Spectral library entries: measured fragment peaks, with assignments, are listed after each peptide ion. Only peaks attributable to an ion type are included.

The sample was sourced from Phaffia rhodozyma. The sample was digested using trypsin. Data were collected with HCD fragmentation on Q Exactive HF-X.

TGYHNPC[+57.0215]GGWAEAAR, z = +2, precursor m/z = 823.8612
110.071 31 imm(H)
136.076 11 imm(Y)
175.119 16 y1
246.156 15 y2
252.109 29 internal HN
317.192 8 y3
431.204 14 a4
459.198 27 b4
537.741 5 y10++
545.246 9 a5
556.215 7 b5-NH3
573.241 44 b5
663.292 15 y12++
663.795 15 y12++ isotope
703.353 5 y6
814.846 14 precursor-H2O++
815.345 20 precursor-NH3++
817.394 6 y8
1074.477 100 y10
1188.518 35 y11
Certainty: very high

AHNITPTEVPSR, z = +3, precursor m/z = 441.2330
110.072 15 imm(H)
175.119 34 y1
180.105 21 y3++
209.103 31 b2
262.151 7 y2
323.146 23 b3
341.192 7 y3-H2O
342.176 11 y3-NH3
359.203 100 y3
384.210 11 y7-H2O++
393.212 8 y7++
423.706 8 b8-H2O++
436.230 20 b4
458.272 29 y4
519.267 22 b5-H2O
537.276 25 b5
587.314 26 y5
688.363 16 y6
767.404 22 y7-H2O
785.413 11 y7
864.426 8 b8
Certainty: very high

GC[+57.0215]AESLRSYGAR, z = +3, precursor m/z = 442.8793
112.087 4 imm(R-NH3)
136.076 11 imm(Y)
158.093 4 y1-NH3
175.119 19 y1
190.065 5 a2
218.059 13 b2
431.200 4 b8++
455.249 23 y8++
510.765 6 y9-H2O++
519.770 26 y9++
546.283 5 y10-H2O++
553.274 9 y5
555.288 100 y10++
692.349 4 y6-NH3
892.464 4 y8-NH3
Certainty: very high